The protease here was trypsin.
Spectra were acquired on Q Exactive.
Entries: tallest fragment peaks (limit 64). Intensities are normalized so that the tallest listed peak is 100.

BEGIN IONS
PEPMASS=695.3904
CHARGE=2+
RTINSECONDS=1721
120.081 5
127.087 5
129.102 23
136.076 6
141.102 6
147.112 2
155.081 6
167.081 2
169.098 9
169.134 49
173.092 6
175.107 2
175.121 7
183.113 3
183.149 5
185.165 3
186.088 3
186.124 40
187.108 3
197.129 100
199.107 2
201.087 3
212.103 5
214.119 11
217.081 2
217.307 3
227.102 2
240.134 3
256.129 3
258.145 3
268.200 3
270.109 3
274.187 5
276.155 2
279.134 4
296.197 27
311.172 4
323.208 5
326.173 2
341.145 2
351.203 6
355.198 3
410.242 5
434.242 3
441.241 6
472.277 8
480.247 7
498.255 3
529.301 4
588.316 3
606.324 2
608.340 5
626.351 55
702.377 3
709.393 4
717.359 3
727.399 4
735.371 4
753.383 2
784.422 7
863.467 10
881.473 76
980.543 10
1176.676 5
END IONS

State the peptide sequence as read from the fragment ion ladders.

The 2+ precursor at m/z 695.3904 corresponds to a neutral mass of 1388.766 Da.

Beginning at water plus a proton (19.018), read the y ions from the C-terminus:
y1 147.112: +128.094 = K
y2 276.155: +129.043 = E
y4 472.277: +196.122 = a gap that could be P + V
y5 529.301: +57.024 = G
y6 626.351: +97.050 = P
y7 727.399: +101.048 = T
y8 784.422: +57.023 = G
y9 881.473: +97.051 = P
y10 980.543: +99.070 = V
Remaining mass between the last y ion and MH+: 409.23 = a gap, left open

b series | from N-terminus | start H+ (1.007):
b2 214.119: +213.112 = a gap that could be G + R, or N + V
b3 311.172: +97.053 = P
b4 410.242: +99.070 = V

What the steps support is [213.112 Da]PVVPGTPG[196.122 Da]EK; they leave the rest open.

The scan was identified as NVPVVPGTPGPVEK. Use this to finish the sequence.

NV weighs 213.111, for the gap of 213.112.
PV weighs 196.121, for the gap of 196.122.
Whole peptide: calculated 1388.766 Da, measured 1388.766.

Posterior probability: 99%
Peak assignments: 127.087 [internal-PG-CO]; 129.102 [y1-H2O]; 147.112 [y1]; 155.081 [internal-PG]; 169.134 [internal-VP-CO]; 186.124 [a2]; 197.129 [internal-VP]; 199.107 [internal-TP]; 214.119 [b2]; 256.129 [internal-PGT]; 258.145 [y2-H2O]; 276.155 [y2]; 296.197 [internal-VPV]; 311.172 [b3]; 326.173 [internal-PVE]; 351.203 [internal-PGPV]; 355.198 [y7-H2O++]; 410.242 [b4]; 441.241 [y9++]; 472.277 [y4]; 480.247 [internal-PGPVE]; 529.301 [y5]; 608.340 [y6-H2O]; 626.351 [y6]; 709.393 [y7-H2O]; 727.399 [y7]; 784.422 [y8]; 863.467 [y9-H2O]; 881.473 [y9]; 980.543 [y10]